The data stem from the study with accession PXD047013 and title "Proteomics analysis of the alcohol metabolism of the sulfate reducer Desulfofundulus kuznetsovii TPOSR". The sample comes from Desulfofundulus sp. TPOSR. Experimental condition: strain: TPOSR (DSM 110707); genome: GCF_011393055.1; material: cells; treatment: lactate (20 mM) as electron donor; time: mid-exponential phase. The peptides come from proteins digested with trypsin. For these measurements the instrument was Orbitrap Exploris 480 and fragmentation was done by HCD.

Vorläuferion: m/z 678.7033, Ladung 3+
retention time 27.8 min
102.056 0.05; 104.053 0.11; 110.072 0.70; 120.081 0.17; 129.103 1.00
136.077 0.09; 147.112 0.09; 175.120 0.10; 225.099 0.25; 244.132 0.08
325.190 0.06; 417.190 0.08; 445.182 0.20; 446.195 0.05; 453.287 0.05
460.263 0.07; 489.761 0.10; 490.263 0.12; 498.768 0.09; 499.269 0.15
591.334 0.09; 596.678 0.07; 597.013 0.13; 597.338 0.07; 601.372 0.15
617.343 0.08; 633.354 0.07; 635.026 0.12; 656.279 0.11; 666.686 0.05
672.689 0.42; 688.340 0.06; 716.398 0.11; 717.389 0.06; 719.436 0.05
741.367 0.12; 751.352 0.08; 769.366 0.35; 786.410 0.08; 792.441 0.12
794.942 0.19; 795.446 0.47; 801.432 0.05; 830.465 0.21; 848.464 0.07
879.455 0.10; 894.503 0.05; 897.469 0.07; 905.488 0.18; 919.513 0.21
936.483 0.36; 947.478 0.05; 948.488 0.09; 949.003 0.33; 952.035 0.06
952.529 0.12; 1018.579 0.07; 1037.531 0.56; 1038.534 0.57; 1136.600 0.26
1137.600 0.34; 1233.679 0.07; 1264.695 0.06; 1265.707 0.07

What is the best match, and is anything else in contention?
  MN(+0.98)KAELISQVAEKTELTK 0.98

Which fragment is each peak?
129.103 is y1-H2O, 672.689 is precursor-H2O³⁺, 919.513 is y8, 830.465 is y15²⁺, 794.942 is y14²⁺, 597.013 is y16³⁺ iso1, 952.529 is y17²⁺ iso1, 104.053 is imm M, 591.334 is y5, 147.112 is y1, 617.343 is y11²⁺, 1018.579 is y9, 848.464 is y7, 1233.679 is y11, 596.678 is y16³⁺, 460.263 is y8²⁺, 952.035 is y17²⁺, 688.340 is b6, 894.503 is y16²⁺, 719.436 is y6, 102.056 is imm E, 801.432 is b7